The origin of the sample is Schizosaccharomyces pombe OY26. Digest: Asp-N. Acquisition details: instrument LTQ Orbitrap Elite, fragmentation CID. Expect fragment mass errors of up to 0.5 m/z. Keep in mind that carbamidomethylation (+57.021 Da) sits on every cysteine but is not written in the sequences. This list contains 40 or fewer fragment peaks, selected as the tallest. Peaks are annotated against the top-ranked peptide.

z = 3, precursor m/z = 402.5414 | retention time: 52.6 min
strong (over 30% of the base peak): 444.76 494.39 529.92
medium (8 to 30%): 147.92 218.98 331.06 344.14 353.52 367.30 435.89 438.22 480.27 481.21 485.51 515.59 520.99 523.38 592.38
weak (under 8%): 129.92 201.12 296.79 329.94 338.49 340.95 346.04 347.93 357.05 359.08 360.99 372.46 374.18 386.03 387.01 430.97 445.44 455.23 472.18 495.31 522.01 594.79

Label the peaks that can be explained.
* 147.92 = y1
* 218.98 = y2
* 455.23 = y4
* 592.38 = y5
* 346.04 = y6^2
* 438.22 = y8^2
* 523.38 = y10^2
* 331.06 = b3
* 444.76 = b8^2
* 494.39 = b9^2
* 529.92 = b10^2
* 353.52 = b10^3
* 129.92 = y1-18
* 367.30 = b7-18^2
* 435.89 = b8-18^2
* 520.99 = b10-18^2

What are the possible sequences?
CGILAVHHVAE
Est. probability: 99%

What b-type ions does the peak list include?
b3, b8, b9 and b10.

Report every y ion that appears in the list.
y1, y2, y4, y5, y6, y8 and y10.

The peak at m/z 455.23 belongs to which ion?
The signal at m/z 455.23 is annotated y4: the last 4 residues (HVAE), charge 1+.

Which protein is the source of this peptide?
Probable asparagine synthetase [glutamine-hydrolyzing] (asn1, P78753), residues 2 to 12.